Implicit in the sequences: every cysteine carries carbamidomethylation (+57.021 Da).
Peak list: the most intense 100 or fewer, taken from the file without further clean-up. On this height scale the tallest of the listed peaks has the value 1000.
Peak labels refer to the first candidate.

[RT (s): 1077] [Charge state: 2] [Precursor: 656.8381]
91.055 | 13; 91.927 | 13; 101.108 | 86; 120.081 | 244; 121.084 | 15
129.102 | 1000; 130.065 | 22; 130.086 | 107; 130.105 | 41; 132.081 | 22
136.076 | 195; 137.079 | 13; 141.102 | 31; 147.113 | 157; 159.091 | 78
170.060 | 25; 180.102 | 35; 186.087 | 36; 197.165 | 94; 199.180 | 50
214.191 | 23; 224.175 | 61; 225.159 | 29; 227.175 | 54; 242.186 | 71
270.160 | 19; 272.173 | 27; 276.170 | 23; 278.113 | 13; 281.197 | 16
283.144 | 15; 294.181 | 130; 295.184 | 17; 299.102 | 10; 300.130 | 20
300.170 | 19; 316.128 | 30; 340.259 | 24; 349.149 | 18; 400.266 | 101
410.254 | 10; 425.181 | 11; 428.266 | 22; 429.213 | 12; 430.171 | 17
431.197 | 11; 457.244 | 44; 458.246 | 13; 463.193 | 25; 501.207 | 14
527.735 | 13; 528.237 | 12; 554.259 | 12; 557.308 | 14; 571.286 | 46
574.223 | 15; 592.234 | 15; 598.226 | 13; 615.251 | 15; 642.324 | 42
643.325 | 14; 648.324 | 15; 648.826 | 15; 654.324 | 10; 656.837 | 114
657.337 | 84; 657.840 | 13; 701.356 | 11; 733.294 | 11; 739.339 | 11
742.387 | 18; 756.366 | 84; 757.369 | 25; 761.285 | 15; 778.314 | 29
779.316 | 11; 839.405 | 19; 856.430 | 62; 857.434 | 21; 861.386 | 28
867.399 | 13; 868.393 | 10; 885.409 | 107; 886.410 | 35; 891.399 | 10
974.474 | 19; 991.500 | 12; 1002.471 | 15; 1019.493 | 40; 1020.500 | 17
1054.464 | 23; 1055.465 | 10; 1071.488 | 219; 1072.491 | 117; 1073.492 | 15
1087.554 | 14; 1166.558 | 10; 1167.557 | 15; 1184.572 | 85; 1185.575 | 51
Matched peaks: 147.113 -> y1 | 294.181 -> y2 | 457.244 -> y3 | 571.286 -> y4 | 642.324 -> y5 | 756.366 -> y6 | 885.409 -> y7 | 1071.488 -> y8 | 1184.572 -> y9 | 242.186 -> b2 | 428.266 -> b3 | 557.308 -> b4 | 742.387 -> b6 | 856.430 -> b7 | 1019.493 -> b8 | 1166.558 -> b9 | 129.102 -> y1-H2O | 130.086 -> y1-NH3 | 276.170 -> y2-H2O | 554.259 -> y4-NH3 | 739.339 -> y6-NH3 | 867.399 -> y7-H2O | 1054.464 -> y8-NH3 | 527.735 -> y8-NH3^2 | 224.175 -> b2-H2O | 225.159 -> b2-NH3 | 410.254 -> b3-H2O | 654.324 -> b5-NH3 | 839.405 -> b7-NH3 | 1002.471 -> b8-NH3 | 101.108 -> a1 | 214.191 -> a2 | 400.266 -> a3 | 991.500 -> a8 | 648.324 -> precursor-NH3^2 | 656.837 -> precursor^2 | 186.087 -> internal NA | 278.113 -> internal NY | 300.130 -> internal NAN | 300.170 -> internal LW | 316.128 -> internal WE | 349.149 -> internal ANY | 425.181 -> internal NYF | 429.213 -> internal LWE | 430.171 -> internal WEN | 463.193 -> internal NANY | 501.207 -> internal WENA | 120.081 -> imm. F | 136.076 -> imm. Y | 159.091 -> imm. W | 121.084 -> imm. F iso1 | 130.105 -> y1-H2O iso1 | 137.079 -> imm. Y iso1 | 295.184 -> y2 iso1 | 458.246 -> y3 iso1 | 528.237 -> y8-NH3^2 iso1 | 643.325 -> y5 iso1 | 648.826 -> precursor-NH3^2 iso1 | 657.337 -> precursor^2 iso1 | 657.840 -> precursor^2 iso2 | 757.369 -> y6 iso1 | 857.434 -> b7 iso1 | 886.410 -> y7 iso1 | 1020.500 -> b8 iso1 | 1055.465 -> y8-NH3 iso1 | 1072.491 -> y8 iso1 | 1073.492 -> y8 iso2 | 1185.575 -> y9 iso1
What it could be:
1) KLWENANYFK, 99%
Monoisotopic mass: 1311.6612 Da
Protein's organism: Coprothermobacter proteolyticus
Further peaks fit a co-eluting peptide: LLLICGEDPRK (2+, m/z 657.37): 227.175 -> b2 | 340.259 -> b3 | 701.356 -> y6 | 861.386 -> y7 | 974.474 -> y8 | 1087.554 -> y9

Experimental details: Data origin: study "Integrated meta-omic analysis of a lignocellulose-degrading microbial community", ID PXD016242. Experimental condition: organism: SEM1b microbial consortium (Ruminiclostridium thermocellum, Coprothermobacter proteolyticus, Methanothermobacter thermautotrophicus and others); material: cells from culture; medium: spruce cellulose medium; time: 13 h. The digest was prepared with trypsin. Recorded with HCD fragmentation (instrument: Q Exactive).